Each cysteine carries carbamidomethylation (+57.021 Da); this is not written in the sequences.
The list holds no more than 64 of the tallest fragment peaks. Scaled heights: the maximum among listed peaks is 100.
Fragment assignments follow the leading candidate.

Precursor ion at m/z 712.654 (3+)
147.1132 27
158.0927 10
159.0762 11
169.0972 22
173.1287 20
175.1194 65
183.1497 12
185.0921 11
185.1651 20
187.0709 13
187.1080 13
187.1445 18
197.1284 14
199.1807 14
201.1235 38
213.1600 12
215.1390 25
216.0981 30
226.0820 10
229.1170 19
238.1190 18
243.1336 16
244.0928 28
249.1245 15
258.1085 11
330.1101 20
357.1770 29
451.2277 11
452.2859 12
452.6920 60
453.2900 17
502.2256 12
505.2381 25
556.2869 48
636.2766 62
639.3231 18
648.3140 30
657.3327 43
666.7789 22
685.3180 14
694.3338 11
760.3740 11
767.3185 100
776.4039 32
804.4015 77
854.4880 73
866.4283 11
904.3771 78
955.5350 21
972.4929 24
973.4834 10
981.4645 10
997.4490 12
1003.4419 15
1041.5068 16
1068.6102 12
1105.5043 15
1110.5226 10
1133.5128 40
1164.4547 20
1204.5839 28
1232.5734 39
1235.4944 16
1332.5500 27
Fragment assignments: none
Peptide: no reliable match

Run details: Species in the dataset: Caenorhabditis elegans and Homo sapiens. Protease used: trypsin. Instrument and fragmentation method: Q Exactive HF, HCD.